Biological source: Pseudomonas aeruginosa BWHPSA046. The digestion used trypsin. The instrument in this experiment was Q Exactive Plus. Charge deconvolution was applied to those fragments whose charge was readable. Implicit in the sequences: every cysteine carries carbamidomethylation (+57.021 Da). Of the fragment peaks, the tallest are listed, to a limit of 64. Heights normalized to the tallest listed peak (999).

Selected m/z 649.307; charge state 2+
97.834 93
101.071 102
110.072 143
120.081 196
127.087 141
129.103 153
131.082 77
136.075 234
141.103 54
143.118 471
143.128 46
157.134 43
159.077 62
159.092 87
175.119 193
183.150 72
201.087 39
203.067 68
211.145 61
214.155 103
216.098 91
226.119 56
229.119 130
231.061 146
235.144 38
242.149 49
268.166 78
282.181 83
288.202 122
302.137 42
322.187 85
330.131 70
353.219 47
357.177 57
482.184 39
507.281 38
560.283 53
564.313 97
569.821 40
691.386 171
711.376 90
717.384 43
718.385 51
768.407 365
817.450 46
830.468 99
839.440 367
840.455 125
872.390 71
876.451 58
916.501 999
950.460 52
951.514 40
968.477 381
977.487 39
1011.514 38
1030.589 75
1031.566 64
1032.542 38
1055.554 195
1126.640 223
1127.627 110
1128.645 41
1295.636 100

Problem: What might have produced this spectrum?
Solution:
* DDVEAGFIEFR | 0.99

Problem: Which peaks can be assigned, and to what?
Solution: 175.119 [y(1)], 322.187 [y(2)], 564.313 [y(4)], 711.376 [y(5)], 768.407 [y(6)], 839.440 [y(7)], 968.477 [y(8)], 231.061 [b(2)], 330.131 [b(3)], 950.460 [y(8)-H2O], 203.067 [a(2)], 302.137 [a(3)], 357.177 [VEAG internal], 120.081 [imm F]

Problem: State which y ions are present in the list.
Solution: y1, y2, y4, y5, y6, y7 and y8.

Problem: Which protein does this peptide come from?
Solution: Small ribosomal subunit biogenesis GTPase RsgA (rsgA, Q9HUL3), residues 279 to 289.

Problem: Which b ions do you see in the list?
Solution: b2 and b3.